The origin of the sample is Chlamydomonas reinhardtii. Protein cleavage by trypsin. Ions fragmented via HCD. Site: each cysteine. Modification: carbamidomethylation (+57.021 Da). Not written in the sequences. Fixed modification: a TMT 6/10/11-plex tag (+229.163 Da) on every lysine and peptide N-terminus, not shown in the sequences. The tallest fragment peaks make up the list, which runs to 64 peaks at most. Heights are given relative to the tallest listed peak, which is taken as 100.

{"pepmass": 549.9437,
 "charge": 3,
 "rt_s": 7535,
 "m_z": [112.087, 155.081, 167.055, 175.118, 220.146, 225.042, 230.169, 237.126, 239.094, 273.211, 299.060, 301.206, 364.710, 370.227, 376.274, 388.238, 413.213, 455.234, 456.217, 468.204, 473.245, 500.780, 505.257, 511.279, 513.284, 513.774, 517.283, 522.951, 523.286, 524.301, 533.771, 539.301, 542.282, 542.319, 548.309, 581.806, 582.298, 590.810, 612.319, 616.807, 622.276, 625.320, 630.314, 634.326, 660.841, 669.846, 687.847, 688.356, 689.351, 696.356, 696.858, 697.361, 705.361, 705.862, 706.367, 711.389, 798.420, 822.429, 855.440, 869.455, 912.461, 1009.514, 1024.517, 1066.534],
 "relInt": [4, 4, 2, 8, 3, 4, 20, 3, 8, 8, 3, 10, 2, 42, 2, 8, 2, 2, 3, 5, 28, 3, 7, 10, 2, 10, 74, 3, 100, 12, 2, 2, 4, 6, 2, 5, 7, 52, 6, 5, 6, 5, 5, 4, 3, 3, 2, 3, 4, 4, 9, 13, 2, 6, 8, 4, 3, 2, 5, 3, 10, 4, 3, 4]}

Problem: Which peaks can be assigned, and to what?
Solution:
y1	175.118
y5	473.245
y5 2+	237.126
y7 2+	364.710
y11 2+	513.774
y12 2+	542.282
y13 2+	590.810
b1	301.206
b2	468.204
b4	622.276
y5-H2O	455.234
y5-NH3	456.217
y6-NH3	612.319
y7-NH3	711.389
y8-NH3	798.420
y9-NH3	855.440
y10-NH3	912.461
y11-NH3	1009.514
y11-NH3 2+	505.257
y12-NH3	1066.534
y12-NH3 2+	533.771
y13-H2O 2+	581.806
y13-NH3 2+	582.298
y14-H3PO4 2+	625.320
b2-H3PO4	370.227
b4-H3PO4	524.301
b8-H3PO4	822.429
b10-H3PO4 2+	539.301
a1	273.211
prec-H3PO4 3+	517.283
internal PG	155.081
imm R-NH3	112.087
intact tag	230.169

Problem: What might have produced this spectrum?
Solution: AS[Phospho]PGPGGSVRPGSGR - 0.99